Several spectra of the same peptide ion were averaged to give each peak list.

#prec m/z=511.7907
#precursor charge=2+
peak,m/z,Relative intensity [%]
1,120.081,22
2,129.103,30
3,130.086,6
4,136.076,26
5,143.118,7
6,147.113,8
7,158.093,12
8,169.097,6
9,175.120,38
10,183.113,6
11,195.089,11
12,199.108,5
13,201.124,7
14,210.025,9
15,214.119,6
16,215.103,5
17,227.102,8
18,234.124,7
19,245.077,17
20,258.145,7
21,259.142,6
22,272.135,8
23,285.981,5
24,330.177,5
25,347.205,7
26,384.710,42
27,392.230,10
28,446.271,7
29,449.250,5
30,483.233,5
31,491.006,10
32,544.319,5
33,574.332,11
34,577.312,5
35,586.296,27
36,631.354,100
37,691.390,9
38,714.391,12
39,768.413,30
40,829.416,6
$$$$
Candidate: [Formyl]-LIHGQVATR, probability 0.99
PTMs: formylation on the N-terminus | Chemical formula: C44H75N15O13 | Calculated monoisotopic mass: 1021.5669 Da | Explained intensity: 52% | Source protein: PTS system mannose-specific EIIAB component (manX, P69797) | Location: 173-181 | Organism: Escherichia coli | Order not fixed by the main ion series: L1-I2, A7-T8
Peak annotations:
- 631.354: y6
- 384.710: y7^2
- 175.120: y1
- 768.413: y7
- 158.093: y1-NH3
- 574.332: y5
- 195.089: int. HG
- 392.230: b3
- 347.205: y3
- 446.271: y4
- 259.142: y2-NH3
- 330.177: y3-NH3
- 577.312: b5
- 449.250: b4

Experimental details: The sample was sourced from Escherichia coli. Fragmentation technique: HCD.